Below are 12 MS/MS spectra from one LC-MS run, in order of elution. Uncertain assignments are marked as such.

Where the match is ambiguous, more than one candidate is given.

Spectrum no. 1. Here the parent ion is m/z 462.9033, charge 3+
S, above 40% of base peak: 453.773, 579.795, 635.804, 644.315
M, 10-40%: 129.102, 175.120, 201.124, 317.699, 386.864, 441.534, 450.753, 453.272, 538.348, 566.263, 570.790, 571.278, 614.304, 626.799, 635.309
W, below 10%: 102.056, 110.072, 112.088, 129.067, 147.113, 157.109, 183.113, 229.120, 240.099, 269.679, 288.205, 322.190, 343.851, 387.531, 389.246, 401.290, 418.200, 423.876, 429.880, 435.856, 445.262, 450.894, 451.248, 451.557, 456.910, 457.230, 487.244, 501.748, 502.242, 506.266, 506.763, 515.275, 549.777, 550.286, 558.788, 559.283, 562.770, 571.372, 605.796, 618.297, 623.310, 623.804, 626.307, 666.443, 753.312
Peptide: VEEEHERRFR
Confidence: 99%
Alternatives: none close
Fragment annotation:
- 644.315: y9^2+
- 579.795: y8^2+
- 635.804: y9-17^2+
- 571.278: y8-17^2+
- 201.124: a2
- 635.309: y9-18^2+
- 386.864: y8^3+
- 175.120: y1
- 317.699: y4^2+
- 450.753: y6^2+
- 570.790: y8-18^2+
- 457.230: prec-17^3+
- 229.120: b2
- 102.056: imm. E
- 515.275: y7^2+
- 429.880: y9^3+
- 110.072: imm. H
- 506.763: y7-17^2+
- 343.851: y7^3+
- 506.266: y7-18^2+
- 322.190: y2
- 112.088: imm. R-17
- 157.109: y1-18
- 753.312: b6

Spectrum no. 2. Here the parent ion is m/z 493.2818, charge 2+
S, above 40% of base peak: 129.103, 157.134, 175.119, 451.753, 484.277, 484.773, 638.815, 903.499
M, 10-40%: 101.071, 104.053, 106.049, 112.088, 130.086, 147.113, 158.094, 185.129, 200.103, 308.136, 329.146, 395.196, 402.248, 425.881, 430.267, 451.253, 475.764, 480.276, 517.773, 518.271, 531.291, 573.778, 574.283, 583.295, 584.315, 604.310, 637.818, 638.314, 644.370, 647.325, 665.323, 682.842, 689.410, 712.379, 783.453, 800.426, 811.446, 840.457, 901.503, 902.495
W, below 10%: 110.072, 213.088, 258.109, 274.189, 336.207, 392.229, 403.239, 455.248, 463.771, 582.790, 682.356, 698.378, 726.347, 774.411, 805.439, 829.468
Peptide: QGRLEQVR
Confidence: 99%
Alternatives: none close
Fragment annotation:
- 484.773: prec-17^2+
- 484.277: prec-18^2+
- 175.119: y1
- 101.071: a1
- 783.453: y6-17
- 712.379: b6
- 531.291: y4
- 644.370: y5
- 811.446: b7
- 158.094: a2
- 584.315: b5
- 402.248: y3
- 112.088: imm. R-17
- 274.189: y2
- 392.229: y6-17^2+

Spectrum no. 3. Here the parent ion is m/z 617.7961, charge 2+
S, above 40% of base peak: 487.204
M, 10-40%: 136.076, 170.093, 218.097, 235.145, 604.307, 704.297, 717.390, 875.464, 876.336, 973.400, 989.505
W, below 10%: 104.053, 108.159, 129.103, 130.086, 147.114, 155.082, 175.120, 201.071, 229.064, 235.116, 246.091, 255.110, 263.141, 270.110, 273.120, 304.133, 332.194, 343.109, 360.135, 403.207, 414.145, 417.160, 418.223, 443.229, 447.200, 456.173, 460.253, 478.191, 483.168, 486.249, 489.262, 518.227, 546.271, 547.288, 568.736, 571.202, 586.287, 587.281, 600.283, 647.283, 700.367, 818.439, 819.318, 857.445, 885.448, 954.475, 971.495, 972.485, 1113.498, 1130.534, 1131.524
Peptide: NMNGTLGSQGQK
Confidence: 99%
Alternatives: none close
Fragment annotation:
- 604.307: y6
- 989.505: y10
- 218.097: a2
- 875.464: y9
- 717.390: y7
- 246.091: b2
- 972.485: y10-17
- 818.439: y8
- 129.103: y1-18
- 104.053: imm. M
- 547.288: y5
- 332.194: y3
- 229.064: b2-17
- 971.495: y10-18
- 460.253: y4
- 360.135: b3
- 147.114: y1
- 343.109: b3-17
- 587.281: y6-17
- 857.445: y9-18
- 486.249: y10-18^2+
- 443.229: y4-17
- 700.367: y7-17
- 130.086: y1-17
- 417.160: b4
- 273.120: internal-NGT
- 255.110: internal-NGT-18

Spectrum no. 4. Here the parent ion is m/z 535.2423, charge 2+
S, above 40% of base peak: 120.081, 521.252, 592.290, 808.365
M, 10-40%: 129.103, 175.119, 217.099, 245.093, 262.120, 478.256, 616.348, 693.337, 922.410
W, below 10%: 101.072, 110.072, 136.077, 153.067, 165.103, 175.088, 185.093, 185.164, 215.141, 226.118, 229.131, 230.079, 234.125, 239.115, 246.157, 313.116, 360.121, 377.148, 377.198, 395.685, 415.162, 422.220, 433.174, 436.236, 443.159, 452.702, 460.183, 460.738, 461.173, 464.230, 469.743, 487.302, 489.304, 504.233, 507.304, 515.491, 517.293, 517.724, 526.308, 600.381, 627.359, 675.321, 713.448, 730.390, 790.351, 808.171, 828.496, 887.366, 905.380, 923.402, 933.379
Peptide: FNDTAGSMAR
Confidence: 99%
Alternatives: none close
Fragment annotation:
- 120.081: imm. F
- 808.365: y8
- 592.290: y6
- 521.252: y5
- 693.337: y7
- 922.410: y9
- 262.120: b2
- 175.119: y1
- 245.093: b2-17
- 377.148: b3
- 790.351: y8-18
- 234.125: a2
- 464.230: y4
- 360.121: b3-17
- 230.079: internal-ND
- 905.380: y9-17
- 460.183: b4-18
- 377.198: y3
- 461.173: b4-17
- 452.702: y9-18^2+
- 675.321: y7-18
- 395.685: y8-18^2+
- 229.131: y2-17
- 246.157: y2

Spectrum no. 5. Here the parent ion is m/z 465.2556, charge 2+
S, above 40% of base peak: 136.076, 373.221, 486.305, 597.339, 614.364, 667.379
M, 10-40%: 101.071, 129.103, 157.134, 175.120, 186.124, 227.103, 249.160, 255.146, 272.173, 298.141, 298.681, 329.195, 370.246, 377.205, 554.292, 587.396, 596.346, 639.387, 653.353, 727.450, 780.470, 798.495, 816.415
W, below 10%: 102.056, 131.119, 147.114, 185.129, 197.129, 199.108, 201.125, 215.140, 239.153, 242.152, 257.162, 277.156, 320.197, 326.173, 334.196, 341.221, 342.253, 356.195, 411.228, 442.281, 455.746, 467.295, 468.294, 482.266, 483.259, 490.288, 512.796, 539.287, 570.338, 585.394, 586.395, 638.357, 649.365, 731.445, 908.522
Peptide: LYYLTEK
Confidence: 90%
Alternatives: none close
Fragment annotation:
- 136.076: imm. Y
- 653.353: y5
- 249.160: a2
- 129.103: y1-18
- 816.415: y6
- 377.205: y3
- 277.156: b2
- 102.056: imm. E
- 490.288: y4
- 147.114: y1
Likely also present: GKALPEALQITPR, charge 3, m/z 465.28; its peaks: y1 175.120, b2 186.124, b3 257.162, y2 272.173, b4 370.246, y3 373.221, y4 486.305, b6 596.346, y5 614.364, b7 667.379, y6 727.450, b9 908.522

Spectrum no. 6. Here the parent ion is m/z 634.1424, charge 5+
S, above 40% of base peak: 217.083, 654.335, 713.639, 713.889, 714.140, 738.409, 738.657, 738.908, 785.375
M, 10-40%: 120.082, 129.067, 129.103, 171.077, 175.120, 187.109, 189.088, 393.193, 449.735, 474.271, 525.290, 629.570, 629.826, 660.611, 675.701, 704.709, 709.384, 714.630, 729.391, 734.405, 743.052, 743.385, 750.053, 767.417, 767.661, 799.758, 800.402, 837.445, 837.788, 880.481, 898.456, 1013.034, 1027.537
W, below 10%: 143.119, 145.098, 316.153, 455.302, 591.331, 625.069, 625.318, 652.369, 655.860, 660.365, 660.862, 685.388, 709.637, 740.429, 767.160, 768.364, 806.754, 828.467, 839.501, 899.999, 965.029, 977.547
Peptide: TDVGGVKIGLDSPEAVRKGFIEIMENVHR
Confidence: 90%
Alternatives: none close
Fragment annotation:
- 217.083: b2
- 785.375: y6
- 654.335: y5
- 189.088: a2
- 675.701: y17^3+
- 704.709: y18^3+
- 898.456: y7
- 799.758: y21^3+
- 743.385: y19^3+ iso1
- 525.290: y4
- 1013.034: y17^2+
- 120.082: imm. F
- 175.120: y1
- 393.193: y6^2+
- 743.052: y19^3+
- 837.445: y22^3+
- 449.735: y7^2+
- 316.153: b3
- 768.364: y6-17
- 899.999: y15^2+

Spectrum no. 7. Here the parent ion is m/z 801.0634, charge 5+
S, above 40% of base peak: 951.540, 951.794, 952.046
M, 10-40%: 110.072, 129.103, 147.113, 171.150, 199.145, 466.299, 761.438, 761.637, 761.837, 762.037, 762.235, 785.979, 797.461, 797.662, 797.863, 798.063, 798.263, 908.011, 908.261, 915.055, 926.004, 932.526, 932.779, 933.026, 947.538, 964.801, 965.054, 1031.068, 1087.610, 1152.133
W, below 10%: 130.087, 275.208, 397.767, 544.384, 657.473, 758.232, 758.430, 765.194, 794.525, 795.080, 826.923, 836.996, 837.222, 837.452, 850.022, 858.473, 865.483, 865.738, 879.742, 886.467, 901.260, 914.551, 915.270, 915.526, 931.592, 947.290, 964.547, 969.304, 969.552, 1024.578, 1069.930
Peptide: VVPGRPIPEEYTRENLPLLEKGIENLIHHIGIVKK
Confidence: 90%
Alternatives: none close
Fragment annotation:
- 129.103: y1-18
- 171.150: a2
- 761.837: y33^5+ iso2
- 785.979: y14^2+
- 797.863: prec-17^5+ iso1
- 761.637: y33^5+ iso1
- 762.037: y33^5+ iso3
- 798.063: prec-17^5+ iso2
- 797.662: prec-17^5+
- 926.004: b16^2+
- 1152.133: b20^2+
- 1031.068: b18^2+
- 147.113: y1
- 199.145: b2
- 761.438: y33^5+
- 798.263: prec-17^5+ iso3
- 1087.610: b19^2+
- 797.461: prec-18^5+
- 110.072: imm. H
- 915.055: y16^2+ iso1
- 466.299: y8^2+
- 794.525: y7
- 1069.930: b28^3+
- 850.022: y15^2+
- 914.551: y16^2+
- 931.592: y8
- 544.384: y5
- 130.087: y1-17
- 397.767: y7^2+
- 657.473: y6
- 275.208: y2

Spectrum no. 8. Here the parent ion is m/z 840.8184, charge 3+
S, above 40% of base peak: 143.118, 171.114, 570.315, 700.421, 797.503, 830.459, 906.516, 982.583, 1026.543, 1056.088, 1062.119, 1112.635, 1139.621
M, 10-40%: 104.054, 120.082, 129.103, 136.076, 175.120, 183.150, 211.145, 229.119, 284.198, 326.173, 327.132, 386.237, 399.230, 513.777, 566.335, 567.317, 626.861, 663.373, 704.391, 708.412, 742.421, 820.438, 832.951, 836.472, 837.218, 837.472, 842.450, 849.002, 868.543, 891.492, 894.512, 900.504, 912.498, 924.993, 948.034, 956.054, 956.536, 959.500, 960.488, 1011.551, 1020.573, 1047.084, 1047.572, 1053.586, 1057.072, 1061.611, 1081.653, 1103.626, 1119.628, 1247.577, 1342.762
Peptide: GLLDPILQQTVNFVNAPVLAKNR
Confidence: 90%
Alternatives: none close
Fragment annotation:
- 143.118: a2
- 797.503: y7
- 982.583: y9
- 171.114: b2
- 956.536: y17^2+
- 120.082: imm. F
- 1081.653: y10
- 175.120: y1
- 1342.762: y12
- 326.173: internal-LDP
- 1061.611: y19^2+
- 399.230: b4
- 868.543: y8
- 891.492: y16-17^2+
- 284.198: b3
- 663.373: y12-17^2+
- 948.034: y17-17^2+

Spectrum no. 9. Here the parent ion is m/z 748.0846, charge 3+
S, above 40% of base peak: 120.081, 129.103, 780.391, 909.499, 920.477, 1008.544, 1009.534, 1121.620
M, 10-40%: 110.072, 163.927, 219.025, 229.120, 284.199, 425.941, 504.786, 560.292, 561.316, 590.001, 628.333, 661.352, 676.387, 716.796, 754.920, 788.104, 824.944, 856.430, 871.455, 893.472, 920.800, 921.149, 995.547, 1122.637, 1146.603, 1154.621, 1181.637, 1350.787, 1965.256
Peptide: WALRLPGDVILDIGYGVEGAK
Confidence: 90%
Alternatives: none close
Fragment annotation:
- 1008.544: b9
- 129.103: y1-18
- 780.391: y8
- 909.499: b8
- 1121.620: prec^2+
- 504.786: b9^2+
- 893.472: y9
- 561.316: b10^2+

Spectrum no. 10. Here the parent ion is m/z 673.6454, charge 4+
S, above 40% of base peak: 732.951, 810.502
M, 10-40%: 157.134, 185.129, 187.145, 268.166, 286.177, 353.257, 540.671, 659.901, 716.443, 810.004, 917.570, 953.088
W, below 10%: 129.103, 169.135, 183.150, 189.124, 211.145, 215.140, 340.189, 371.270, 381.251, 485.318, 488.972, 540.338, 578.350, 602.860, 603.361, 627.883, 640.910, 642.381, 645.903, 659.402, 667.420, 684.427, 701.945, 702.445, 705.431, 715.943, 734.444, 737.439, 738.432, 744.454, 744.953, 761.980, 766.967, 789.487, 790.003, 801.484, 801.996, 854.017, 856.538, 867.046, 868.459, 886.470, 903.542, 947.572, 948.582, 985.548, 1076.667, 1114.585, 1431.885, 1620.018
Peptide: EGVKVFPEVEIPLVGEVRELALLR
Confidence: 90%
Alternatives: none close
Fragment annotation:
- 732.951: y13^2+
- 1114.585: b10
- 488.972: y13^3+
- 886.470: b8
- 627.883: y11^2+
- 684.427: y12^2+
- 854.017: y15^2+
- 789.487: y14^2+
- 578.350: y10^2+
- 340.189: internal-EIP
- 868.459: b8-18
- 485.318: y8^2+
- 903.542: y16^2+
- 985.548: b9

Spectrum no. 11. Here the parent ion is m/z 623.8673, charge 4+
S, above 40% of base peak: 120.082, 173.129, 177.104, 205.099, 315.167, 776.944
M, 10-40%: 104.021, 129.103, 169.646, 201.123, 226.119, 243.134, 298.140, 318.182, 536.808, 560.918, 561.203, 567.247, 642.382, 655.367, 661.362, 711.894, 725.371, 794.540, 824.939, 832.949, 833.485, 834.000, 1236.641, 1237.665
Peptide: SLTAAGVNLLGNVFNNIPRPLLAK
Confidence: 60%
Alternatives: none close
Fragment annotation:
- 776.944: y14^2+
- 120.082: imm. F
- 173.129: a2
- 129.103: y1-18
- 794.540: y7
- 833.485: y15^2+
- 201.123: b2

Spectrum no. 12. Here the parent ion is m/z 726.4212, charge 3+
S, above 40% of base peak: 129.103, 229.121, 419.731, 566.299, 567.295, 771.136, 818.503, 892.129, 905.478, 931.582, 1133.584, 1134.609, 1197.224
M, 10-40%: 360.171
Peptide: VSEHLPEIIDLISTLIEKK
Confidence: 90%
Alternatives: none close
Fragment annotation:
- 818.503: y7
- 1133.584: b10
- 129.103: y1-18
- 567.295: b10^2+
- 905.478: b8
- 931.582: y8
- 566.299: b5
- 229.121: internal-ID

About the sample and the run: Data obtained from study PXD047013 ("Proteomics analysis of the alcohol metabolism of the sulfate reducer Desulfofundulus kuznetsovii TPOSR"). The sample material stems from Desulfofundulus sp. TPOSR. Digestion: trypsin. Fragmentation was carried out by HCD, with Orbitrap Exploris 480 as the instrument.